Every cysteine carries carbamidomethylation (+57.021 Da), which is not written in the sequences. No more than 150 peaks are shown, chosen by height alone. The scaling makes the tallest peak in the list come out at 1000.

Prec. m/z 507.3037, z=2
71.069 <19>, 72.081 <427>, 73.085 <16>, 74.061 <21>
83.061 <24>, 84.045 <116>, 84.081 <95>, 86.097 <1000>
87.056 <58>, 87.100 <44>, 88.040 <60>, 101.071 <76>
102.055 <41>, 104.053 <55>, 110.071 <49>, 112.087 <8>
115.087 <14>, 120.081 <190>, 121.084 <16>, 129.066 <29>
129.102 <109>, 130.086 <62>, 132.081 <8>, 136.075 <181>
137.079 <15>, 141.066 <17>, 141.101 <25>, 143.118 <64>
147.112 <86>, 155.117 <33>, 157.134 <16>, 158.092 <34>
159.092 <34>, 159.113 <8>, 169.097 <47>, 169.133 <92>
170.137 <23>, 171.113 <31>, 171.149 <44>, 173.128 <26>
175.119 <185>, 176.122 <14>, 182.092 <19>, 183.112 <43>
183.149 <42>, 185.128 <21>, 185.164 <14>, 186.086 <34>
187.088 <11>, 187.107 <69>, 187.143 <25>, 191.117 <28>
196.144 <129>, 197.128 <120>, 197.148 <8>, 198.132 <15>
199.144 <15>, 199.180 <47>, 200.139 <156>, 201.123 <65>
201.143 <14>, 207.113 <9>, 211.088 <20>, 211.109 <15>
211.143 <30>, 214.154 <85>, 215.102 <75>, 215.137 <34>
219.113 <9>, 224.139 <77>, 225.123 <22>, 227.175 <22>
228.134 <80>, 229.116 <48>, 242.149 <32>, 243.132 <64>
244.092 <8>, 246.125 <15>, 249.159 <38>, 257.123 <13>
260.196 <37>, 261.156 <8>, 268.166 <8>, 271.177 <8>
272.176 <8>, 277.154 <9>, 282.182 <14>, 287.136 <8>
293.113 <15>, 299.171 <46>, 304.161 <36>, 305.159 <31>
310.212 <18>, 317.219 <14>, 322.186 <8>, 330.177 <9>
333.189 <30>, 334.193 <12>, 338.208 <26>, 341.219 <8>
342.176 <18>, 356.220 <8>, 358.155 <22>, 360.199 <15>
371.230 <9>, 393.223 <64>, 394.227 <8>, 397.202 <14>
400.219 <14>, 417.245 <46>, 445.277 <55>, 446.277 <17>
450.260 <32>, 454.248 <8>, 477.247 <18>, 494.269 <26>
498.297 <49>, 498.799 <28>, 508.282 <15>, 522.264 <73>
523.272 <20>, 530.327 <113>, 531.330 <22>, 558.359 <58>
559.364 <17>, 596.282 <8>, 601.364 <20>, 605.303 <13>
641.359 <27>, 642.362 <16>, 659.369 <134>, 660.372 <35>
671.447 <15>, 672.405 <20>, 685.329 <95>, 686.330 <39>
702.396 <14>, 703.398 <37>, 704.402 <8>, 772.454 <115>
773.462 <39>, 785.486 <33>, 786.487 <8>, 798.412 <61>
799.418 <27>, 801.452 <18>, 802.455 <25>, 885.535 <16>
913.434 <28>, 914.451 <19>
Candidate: QLIELIER (0.99)
Modifications: none
Monoisotopic mass: 1012.5917 Da
Mass error: +1.1 ppm
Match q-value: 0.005
Precursor neutral mass: 1012.593 Da
Peak labels: 84.045 immonium E-H2O, 86.097 immonium L/I, 87.100 immonium L/I 13C, 101.071 a1, 102.055 immonium E, 112.087 immonium R-NH3, 158.092 y1-NH3, 175.119 y1, 176.122 y1 13C, 214.154 a2, 224.139 b2-H2O, 225.123 b2-NH3, 242.149 b2, 287.136 y2-NH3, 304.161 y2, 338.208 b3-NH3, 356.220 int(LIE), 400.219 y3-NH3, 417.245 y3, 498.297 precursor-H2O^2, 498.799 precursor-H2O^2 13C, 530.327 y4, 531.330 y4 13C, 641.359 y5-H2O, 642.362 y5-H2O 13C, 659.369 y5, 660.372 y5 13C, 772.454 y6, 773.462 y6 13C, 885.535 y7
Probable co-eluting peptide: VDLYEAFR, charge 2, m/z 506.76; its peaks: 215.102 b2, 322.186 y2, 393.223 y3, 522.264 y4, 685.329 y5, 798.412 y6, 913.434 y7

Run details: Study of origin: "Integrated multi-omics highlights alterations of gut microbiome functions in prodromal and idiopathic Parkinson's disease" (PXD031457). Protease: trypsin. Run on Q Exactive HF.